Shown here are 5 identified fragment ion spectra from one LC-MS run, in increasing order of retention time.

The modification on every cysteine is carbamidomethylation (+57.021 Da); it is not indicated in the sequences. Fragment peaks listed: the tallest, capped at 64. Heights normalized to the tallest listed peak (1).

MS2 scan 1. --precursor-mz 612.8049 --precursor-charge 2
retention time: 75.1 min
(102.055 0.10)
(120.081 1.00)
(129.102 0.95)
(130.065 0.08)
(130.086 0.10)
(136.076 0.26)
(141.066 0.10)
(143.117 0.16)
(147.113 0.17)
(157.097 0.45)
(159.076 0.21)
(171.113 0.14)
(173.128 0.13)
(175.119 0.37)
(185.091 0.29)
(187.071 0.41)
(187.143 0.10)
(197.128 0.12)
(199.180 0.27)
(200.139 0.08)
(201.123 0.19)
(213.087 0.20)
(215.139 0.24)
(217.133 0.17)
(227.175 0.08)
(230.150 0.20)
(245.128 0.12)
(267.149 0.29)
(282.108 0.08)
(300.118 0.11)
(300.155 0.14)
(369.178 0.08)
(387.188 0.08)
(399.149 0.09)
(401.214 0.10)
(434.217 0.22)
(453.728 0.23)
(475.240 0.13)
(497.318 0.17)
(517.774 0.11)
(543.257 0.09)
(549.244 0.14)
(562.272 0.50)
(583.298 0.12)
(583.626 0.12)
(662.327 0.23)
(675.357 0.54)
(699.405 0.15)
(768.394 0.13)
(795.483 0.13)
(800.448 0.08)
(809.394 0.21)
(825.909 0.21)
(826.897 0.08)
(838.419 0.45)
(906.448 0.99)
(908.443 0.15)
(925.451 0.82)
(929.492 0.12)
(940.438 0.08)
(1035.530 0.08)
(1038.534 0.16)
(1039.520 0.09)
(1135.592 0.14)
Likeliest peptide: GEISYLSWNR
Confidence in the match: high
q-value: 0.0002
Measured neutral mass: 1223.595 Da
Fragment ions:
(102.055 0.10) imm E
(120.081 1.00) ?
(129.102 0.95) ?
(130.065 0.08) ?
(130.086 0.10) ?
(136.076 0.26) imm Y
(141.066 0.10) ?
(143.117 0.16) ?
(147.113 0.17) ?
(157.097 0.45) ?
(159.076 0.21) a2
(171.113 0.14) ?
(173.128 0.13) ?
(175.119 0.37) y1
(185.091 0.29) ?
(187.071 0.41) b2
(187.143 0.10) ?
(197.128 0.12) ?
(199.180 0.27) ?
(200.139 0.08) ?
(201.123 0.19) ?
(213.087 0.20) ?
(215.139 0.24) ?
(217.133 0.17) ?
(227.175 0.08) ?
(230.150 0.20) ?
(245.128 0.12) ?
(267.149 0.29) ?
(282.108 0.08) ?
(300.118 0.11) ?
(300.155 0.14) b3
(369.178 0.08) b4-H2O
(387.188 0.08) b4
(399.149 0.09) ?
(401.214 0.10) ?
(434.217 0.22) ?
(453.728 0.23) ?
(475.240 0.13) y3
(497.318 0.17) ?
(517.774 0.11) ?
(543.257 0.09) ?
(549.244 0.14) ?
(562.272 0.50) y4
(583.298 0.12) ?
(583.626 0.12) ?
(662.327 0.23) ?
(675.357 0.54) y5
(699.405 0.15) ?
(768.394 0.13) ?
(795.483 0.13) ?
(800.448 0.08) ?
(809.394 0.21) ?
(825.909 0.21) ?
(826.897 0.08) ?
(838.419 0.45) y6
(906.448 0.99) ?
(908.443 0.15) ?
(925.451 0.82) y7
(929.492 0.12) ?
(940.438 0.08) ?
(1035.530 0.08) ?
(1038.534 0.16) y8
(1039.520 0.09) ?
(1135.592 0.14) ?

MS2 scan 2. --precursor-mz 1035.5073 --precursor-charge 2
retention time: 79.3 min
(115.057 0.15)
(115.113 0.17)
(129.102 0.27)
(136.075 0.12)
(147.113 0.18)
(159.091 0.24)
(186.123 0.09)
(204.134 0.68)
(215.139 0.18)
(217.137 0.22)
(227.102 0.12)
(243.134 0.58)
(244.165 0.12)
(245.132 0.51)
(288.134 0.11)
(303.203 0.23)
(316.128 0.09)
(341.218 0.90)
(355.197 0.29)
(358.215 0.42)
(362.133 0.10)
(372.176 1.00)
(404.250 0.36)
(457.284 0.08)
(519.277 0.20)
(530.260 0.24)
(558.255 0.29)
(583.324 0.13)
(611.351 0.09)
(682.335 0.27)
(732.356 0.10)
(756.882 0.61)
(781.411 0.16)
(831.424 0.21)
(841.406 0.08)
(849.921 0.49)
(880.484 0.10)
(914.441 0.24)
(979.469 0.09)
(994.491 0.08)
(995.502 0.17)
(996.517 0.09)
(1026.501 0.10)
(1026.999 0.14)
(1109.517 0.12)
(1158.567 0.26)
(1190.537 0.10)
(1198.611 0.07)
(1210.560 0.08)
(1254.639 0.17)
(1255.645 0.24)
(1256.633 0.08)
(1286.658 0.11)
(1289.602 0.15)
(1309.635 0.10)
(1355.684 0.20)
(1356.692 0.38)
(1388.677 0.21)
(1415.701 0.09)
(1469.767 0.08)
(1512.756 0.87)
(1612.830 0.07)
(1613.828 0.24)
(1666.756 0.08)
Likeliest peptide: LEEWPEKYDVVYDTVGK
Confidence in the match: high
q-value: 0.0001
Measured neutral mass: 2069.000 Da
Fragment ions:
(115.057 0.15) ?
(115.113 0.17) ?
(129.102 0.27) y1-H2O
(136.075 0.12) imm Y
(147.113 0.18) y1
(159.091 0.24) imm W
(186.123 0.09) y2-H2O
(204.134 0.68) y2
(215.139 0.18) a2
(217.137 0.22) ?
(227.102 0.12) internal PE
(243.134 0.58) b2
(244.165 0.12) ?
(245.132 0.51) ?
(288.134 0.11) internal EW-CO
(303.203 0.23) y3
(316.128 0.09) internal EW
(341.218 0.90) ?
(355.197 0.29) internal PEK
(358.215 0.42) ?
(362.133 0.10) ?
(372.176 1.00) b3
(404.250 0.36) y4
(457.284 0.08) ?
(519.277 0.20) y5
(530.260 0.24) a4
(558.255 0.29) b4
(583.324 0.13) ?
(611.351 0.09) ?
(682.335 0.27) y6
(732.356 0.10) internal PEKYDV
(756.882 0.61) y13++
(781.411 0.16) y7
(831.424 0.21) ?
(841.406 0.08) y14-NH3++
(849.921 0.49) y14++
(880.484 0.10) y8
(914.441 0.24) y15++
(979.469 0.09) ?
(994.491 0.08) ?
(995.502 0.17) y9
(996.517 0.09) ?
(1026.501 0.10) p-H2O++
(1026.999 0.14) p-NH3++
(1109.517 0.12) ?
(1158.567 0.26) y10
(1190.537 0.10) b9
(1198.611 0.07) ?
(1210.560 0.08) ?
(1254.639 0.17) ?
(1255.645 0.24) ?
(1256.633 0.08) ?
(1286.658 0.11) y11
(1289.602 0.15) b10
(1309.635 0.10) ?
(1355.684 0.20) ?
(1356.692 0.38) ?
(1388.677 0.21) b11
(1415.701 0.09) y12
(1469.767 0.08) ?
(1512.756 0.87) y13
(1612.830 0.07) ?
(1613.828 0.24) ?
(1666.756 0.08) b13
Probable second peptide in the scan: MIIVGSITGNSNTVAGNVPPK/2 at m/z 1035.06, with y2 244.165, b2 245.132, y3 341.218, b3 358.215, b4 457.284, y6 611.351, y13 1254.639, y14 1355.684, y17 1612.830

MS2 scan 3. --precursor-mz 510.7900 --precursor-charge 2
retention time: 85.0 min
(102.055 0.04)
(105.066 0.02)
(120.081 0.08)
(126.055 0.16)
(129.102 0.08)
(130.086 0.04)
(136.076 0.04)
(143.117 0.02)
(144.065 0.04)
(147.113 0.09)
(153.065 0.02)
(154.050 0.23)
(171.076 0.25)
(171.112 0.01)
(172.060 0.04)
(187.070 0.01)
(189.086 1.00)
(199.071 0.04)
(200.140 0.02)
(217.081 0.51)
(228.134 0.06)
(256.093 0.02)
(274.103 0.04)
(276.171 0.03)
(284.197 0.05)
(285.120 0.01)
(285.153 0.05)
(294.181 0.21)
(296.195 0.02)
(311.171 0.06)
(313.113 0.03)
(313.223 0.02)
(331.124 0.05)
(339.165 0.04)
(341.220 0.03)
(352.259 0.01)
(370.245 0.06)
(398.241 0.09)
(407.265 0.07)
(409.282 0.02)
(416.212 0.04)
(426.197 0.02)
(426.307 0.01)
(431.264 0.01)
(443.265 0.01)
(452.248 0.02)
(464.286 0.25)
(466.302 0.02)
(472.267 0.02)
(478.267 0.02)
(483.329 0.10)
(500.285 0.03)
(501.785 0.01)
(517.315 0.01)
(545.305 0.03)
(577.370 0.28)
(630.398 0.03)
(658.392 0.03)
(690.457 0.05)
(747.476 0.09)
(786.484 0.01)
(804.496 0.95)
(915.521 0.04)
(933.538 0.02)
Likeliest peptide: SEGGILGLFK
Confidence in the match: high
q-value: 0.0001
Measured neutral mass: 1019.565 Da
Fragment ions:
(102.055 0.04) imm E
(105.066 0.02) ?
(120.081 0.08) imm F
(126.055 0.16) ?
(129.102 0.08) y1-H2O
(130.086 0.04) y1-NH3
(136.076 0.04) ?
(143.117 0.02) internal GI-CO
(144.065 0.04) ?
(147.113 0.09) y1
(153.065 0.02) ?
(154.050 0.23) ?
(171.076 0.25) ?
(171.112 0.01) internal GI
(172.060 0.04) ?
(187.070 0.01) internal EG
(189.086 1.00) a2
(199.071 0.04) b2-H2O
(200.140 0.02) ?
(217.081 0.51) b2
(228.134 0.06) internal GGI
(256.093 0.02) b3-H2O
(274.103 0.04) b3
(276.171 0.03) y2-H2O
(284.197 0.05) internal GIL
(285.120 0.01) ?
(285.153 0.05) ?
(294.181 0.21) y2
(296.195 0.02) ?
(311.171 0.06) ?
(313.113 0.03) b4-H2O
(313.223 0.02) ?
(331.124 0.05) b4
(339.165 0.04) ?
(341.220 0.03) internal GGIL
(352.259 0.01) ?
(370.245 0.06) ?
(398.241 0.09) ?
(407.265 0.07) y3
(409.282 0.02) ?
(416.212 0.04) ?
(426.197 0.02) b5-H2O
(426.307 0.01) ?
(431.264 0.01) internal LGLF
(443.265 0.01) ?
(452.248 0.02) ?
(464.286 0.25) y4
(466.302 0.02) ?
(472.267 0.02) ?
(478.267 0.02) ?
(483.329 0.10) ?
(500.285 0.03) ?
(501.785 0.01) p-H2O++
(517.315 0.01) ?
(545.305 0.03) ?
(577.370 0.28) y5
(630.398 0.03) ?
(658.392 0.03) ?
(690.457 0.05) y6
(747.476 0.09) y7
(786.484 0.01) ?
(804.496 0.95) y8
(915.521 0.04) y9-H2O
(933.538 0.02) y9

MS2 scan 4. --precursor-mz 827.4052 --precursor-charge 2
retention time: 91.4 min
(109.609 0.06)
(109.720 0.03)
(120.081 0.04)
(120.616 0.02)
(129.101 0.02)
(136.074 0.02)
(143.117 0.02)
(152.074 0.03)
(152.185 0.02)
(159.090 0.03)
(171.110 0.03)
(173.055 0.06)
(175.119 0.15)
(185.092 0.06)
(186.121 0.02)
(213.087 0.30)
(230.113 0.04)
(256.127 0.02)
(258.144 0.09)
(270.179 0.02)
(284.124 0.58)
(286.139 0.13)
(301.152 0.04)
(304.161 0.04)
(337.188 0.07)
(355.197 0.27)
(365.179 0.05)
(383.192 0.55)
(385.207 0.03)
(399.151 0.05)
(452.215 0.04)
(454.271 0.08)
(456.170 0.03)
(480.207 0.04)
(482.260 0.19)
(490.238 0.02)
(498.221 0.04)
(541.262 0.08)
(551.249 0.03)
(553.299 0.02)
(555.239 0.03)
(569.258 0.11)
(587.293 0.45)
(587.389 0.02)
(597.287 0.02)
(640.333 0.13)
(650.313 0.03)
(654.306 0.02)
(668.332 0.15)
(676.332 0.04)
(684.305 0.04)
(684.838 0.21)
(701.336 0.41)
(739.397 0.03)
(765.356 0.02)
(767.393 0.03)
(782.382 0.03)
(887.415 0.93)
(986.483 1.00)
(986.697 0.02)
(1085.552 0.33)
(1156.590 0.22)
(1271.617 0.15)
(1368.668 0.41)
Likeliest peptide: DGLPDAVVWNPWER
Confidence in the match: high
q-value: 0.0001
Measured neutral mass: 1652.796 Da
Fragment ions:
(109.609 0.06) ?
(109.720 0.03) ?
(120.081 0.04) ?
(120.616 0.02) ?
(129.101 0.02) ?
(136.074 0.02) ?
(143.117 0.02) ?
(152.074 0.03) ?
(152.185 0.02) ?
(159.090 0.03) imm W
(171.110 0.03) ?
(173.055 0.06) b2
(175.119 0.15) y1
(185.092 0.06) internal PD-CO
(186.121 0.02) ?
(213.087 0.30) internal PD
(230.113 0.04) ?
(256.127 0.02) ?
(258.144 0.09) a3
(270.179 0.02) internal AVV
(284.124 0.58) internal PDA
(286.139 0.13) b3
(301.152 0.04) ?
(304.161 0.04) y2
(337.188 0.07) ?
(355.197 0.27) a4
(365.179 0.05) b4-H2O
(383.192 0.55) b4
(385.207 0.03) internal DAVV
(399.151 0.05) ?
(452.215 0.04) ?
(454.271 0.08) ?
(456.170 0.03) ?
(480.207 0.04) b5-H2O
(482.260 0.19) internal PDAVV
(490.238 0.02) y3
(498.221 0.04) b5
(541.262 0.08) a6
(551.249 0.03) b6-H2O
(553.299 0.02) ?
(555.239 0.03) ?
(569.258 0.11) b6
(587.293 0.45) y4
(587.389 0.02) ?
(597.287 0.02) ?
(640.333 0.13) ?
(650.313 0.03) b7-H2O
(654.306 0.02) ?
(668.332 0.15) ?
(676.332 0.04) ?
(684.305 0.04) y5-NH3
(684.838 0.21) y11++
(701.336 0.41) y5
(739.397 0.03) a8
(765.356 0.02) ?
(767.393 0.03) b8
(782.382 0.03) ?
(887.415 0.93) y6
(986.483 1.00) y7
(986.697 0.02) ?
(1085.552 0.33) y8
(1156.590 0.22) y9
(1271.617 0.15) y10
(1368.668 0.41) y11

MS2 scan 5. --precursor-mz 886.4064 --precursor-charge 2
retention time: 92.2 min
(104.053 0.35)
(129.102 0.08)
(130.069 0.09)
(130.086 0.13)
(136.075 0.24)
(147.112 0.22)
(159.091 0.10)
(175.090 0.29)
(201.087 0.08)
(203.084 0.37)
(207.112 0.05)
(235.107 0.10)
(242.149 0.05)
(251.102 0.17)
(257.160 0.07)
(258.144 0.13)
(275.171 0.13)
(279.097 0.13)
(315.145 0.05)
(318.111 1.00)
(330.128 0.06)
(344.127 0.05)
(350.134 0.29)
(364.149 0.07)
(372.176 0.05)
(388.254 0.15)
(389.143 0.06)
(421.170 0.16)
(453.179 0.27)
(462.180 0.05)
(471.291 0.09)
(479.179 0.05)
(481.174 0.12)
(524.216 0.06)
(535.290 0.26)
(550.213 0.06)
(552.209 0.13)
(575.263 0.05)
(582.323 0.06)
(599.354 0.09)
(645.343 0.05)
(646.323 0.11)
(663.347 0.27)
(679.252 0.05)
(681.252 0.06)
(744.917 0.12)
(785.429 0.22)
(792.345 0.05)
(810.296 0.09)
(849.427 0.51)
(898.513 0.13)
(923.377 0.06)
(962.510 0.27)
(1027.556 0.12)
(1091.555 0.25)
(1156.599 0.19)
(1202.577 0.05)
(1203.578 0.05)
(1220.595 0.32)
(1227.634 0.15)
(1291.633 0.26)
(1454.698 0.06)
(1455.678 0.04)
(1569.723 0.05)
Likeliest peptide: MADYAEELWQM[Oxidation]LQK
Confidence in the match: high
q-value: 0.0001
Measured neutral mass: 1770.798 Da
Fragment ions:
(104.053 0.35) imm M
(129.102 0.08) y1-H2O
(130.069 0.09) ?
(130.086 0.13) y1-NH3
(136.075 0.24) imm Y
(147.112 0.22) y1
(159.091 0.10) imm W
(175.090 0.29) a2
(201.087 0.08) internal AE
(203.084 0.37) b2
(207.112 0.05) internal YA-CO
(235.107 0.10) internal YA
(242.149 0.05) internal LQ
(251.102 0.17) internal DY-CO
(257.160 0.07) y2-H2O
(258.144 0.13) y2-NH3
(275.171 0.13) y2
(279.097 0.13) internal DY
(315.145 0.05) internal WQ
(318.111 1.00) b3
(330.128 0.06) internal AEE
(344.127 0.05) ?
(350.134 0.29) internal ADY
(364.149 0.07) internal YAE
(372.176 0.05) internal EEL
(388.254 0.15) y3
(389.143 0.06) ?
(421.170 0.16) internal ADYA
(453.179 0.27) a4
(462.180 0.05) internal WQM[Oxidation]
(471.291 0.09) y4-CH4SO
(479.179 0.05) internal DYAE
(481.174 0.12) b4
(524.216 0.06) a5
(535.290 0.26) y4
(550.213 0.06) ?
(552.209 0.13) b5
(575.263 0.05) internal LWQM[Oxidation]
(582.323 0.06) ?
(599.354 0.09) y5-CH4SO
(645.343 0.05) ?
(646.323 0.11) y10++
(663.347 0.27) y5
(679.252 0.05) ?
(681.252 0.06) b6
(744.917 0.12) ?
(785.429 0.22) y6-CH4SO
(792.345 0.05) ?
(810.296 0.09) b7
(849.427 0.51) y6
(898.513 0.13) y7-CH4SO
(923.377 0.06) b8
(962.510 0.27) y7
(1027.556 0.12) y8-CH4SO
(1091.555 0.25) y8
(1156.599 0.19) y9-CH4SO
(1202.577 0.05) y9-H2O
(1203.578 0.05) y9-NH3
(1220.595 0.32) y9
(1227.634 0.15) y10-CH4SO
(1291.633 0.26) y10
(1454.698 0.06) y11
(1455.678 0.04) ?
(1569.723 0.05) y12

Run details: The sample under study is from Marchantia polymorpha. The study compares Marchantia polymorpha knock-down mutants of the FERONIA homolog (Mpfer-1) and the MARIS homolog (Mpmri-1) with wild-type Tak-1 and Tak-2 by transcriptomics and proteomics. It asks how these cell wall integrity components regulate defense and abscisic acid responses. Sample details: run type: fraction series; material: thallus with rhizoids; pooled conditions: Tak-1, Tak-2, Mpfer-1, Mpmri-1; extract: strong cation exchange fractionation; fraction: SCX fraction 7. Proteolytic enzyme: trypsin. Instrument and fragmentation method: Q Exactive Plus, HCD.